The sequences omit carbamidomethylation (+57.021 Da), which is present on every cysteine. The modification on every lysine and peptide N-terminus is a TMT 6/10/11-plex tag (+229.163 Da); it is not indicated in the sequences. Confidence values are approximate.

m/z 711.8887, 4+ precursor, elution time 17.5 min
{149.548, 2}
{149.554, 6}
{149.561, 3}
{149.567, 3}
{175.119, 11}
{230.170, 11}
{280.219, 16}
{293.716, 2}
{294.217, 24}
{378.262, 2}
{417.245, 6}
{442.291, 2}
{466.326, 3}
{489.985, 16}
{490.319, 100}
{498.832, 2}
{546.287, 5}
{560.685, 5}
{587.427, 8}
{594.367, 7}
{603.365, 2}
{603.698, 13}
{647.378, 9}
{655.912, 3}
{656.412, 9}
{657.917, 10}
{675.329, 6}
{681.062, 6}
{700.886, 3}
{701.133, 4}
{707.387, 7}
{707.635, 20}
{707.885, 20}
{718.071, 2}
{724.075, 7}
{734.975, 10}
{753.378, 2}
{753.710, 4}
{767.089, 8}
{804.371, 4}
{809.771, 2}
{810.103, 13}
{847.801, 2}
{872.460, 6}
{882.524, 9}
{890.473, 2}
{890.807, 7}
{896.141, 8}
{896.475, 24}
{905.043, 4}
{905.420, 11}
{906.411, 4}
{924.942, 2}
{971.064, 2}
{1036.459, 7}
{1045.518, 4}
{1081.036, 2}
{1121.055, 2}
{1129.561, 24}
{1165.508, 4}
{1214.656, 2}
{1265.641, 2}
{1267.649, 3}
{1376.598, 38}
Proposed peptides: {"KPAGALKDPNEMTEEELER": "99%"}
Calculated mass: 2843.5307 Da; Precursor mass error: -1.8 ppm; Share of listed intensity explained: 73%; Cleavages seen: 15 of 18; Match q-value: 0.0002; Protein match: MIF4G domain-containing protein (CTHT_0071550, G0SFP0); Species: Chaetomium thermophilum; Measured neutral mass: 2843.526 Da; Order taken from the database: G4-A5, K7-D8, P9-N10
Interpreted peaks:
{149.548, 2} = n/a
{149.554, 6} = n/a
{149.561, 3} = n/a
{149.567, 3} = n/a
{175.119, 11} = y1
{230.170, 11} = whole tag
{280.219, 16} = n/a
{293.716, 2} = n/a
{294.217, 24} = b1^2+
{378.262, 2} = b3^2+
{417.245, 6} = y3
{442.291, 2} = b5^2+
{466.326, 3} = n/a
{489.985, 16} = n/a
{490.319, 100} = b8^3+
{498.832, 2} = b6^2+
{546.287, 5} = y4
{560.685, 5} = b10^3+
{587.427, 8} = b1
{594.367, 7} = n/a
{603.365, 2} = n/a
{603.698, 13} = b11^3+
{647.378, 9} = b12^3+
{655.912, 3} = n/a
{656.412, 9} = n/a
{657.917, 10} = n/a
{675.329, 6} = y5
{681.062, 6} = b13^3+
{700.886, 3} = n/a
{701.133, 4} = n/a
{707.387, 7} = parent-H2O^4+
{707.635, 20} = parent-NH3^4+
{707.885, 20} = parent-NH3^4+ 13C
{718.071, 2} = n/a
{724.075, 7} = b14^3+
{734.975, 10} = b8^2+
{753.378, 2} = y18^3+
{753.710, 4} = y18^3+ 13C
{767.089, 8} = b15^3+
{804.371, 4} = y6
{809.771, 2} = n/a
{810.103, 13} = b16^3+
{847.801, 2} = b17^3+
{872.460, 6} = n/a
{882.524, 9} = n/a
{890.473, 2} = n/a
{890.807, 7} = b18^3+
{896.141, 8} = n/a
{896.475, 24} = n/a
{905.043, 4} = b11^2+
{905.420, 11} = y7
{906.411, 4} = n/a
{924.942, 2} = y13^2+
{971.064, 2} = n/a
{1036.459, 7} = y8
{1045.518, 4} = y16^2+
{1081.036, 2} = y17^2+
{1121.055, 2} = y18-NH3^2+
{1129.561, 24} = y18^2+
{1165.508, 4} = y9
{1214.656, 2} = b16^2+
{1265.641, 2} = n/a
{1267.649, 3} = n/a
{1376.598, 38} = y11

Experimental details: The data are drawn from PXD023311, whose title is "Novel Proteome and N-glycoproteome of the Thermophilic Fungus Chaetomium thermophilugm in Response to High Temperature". The material is from Thermochaetoides thermophila. Sample details: strain: CGMCC 3.17990; material: mycelium; medium: CCM medium; time: 3 days growth; temperature: 30, 50 and 55 °C mixed in one TMT set; fraction: 9. Protease for the digest: trypsin. Acquisition details: instrument Q Exactive Plus, fragmentation HCD.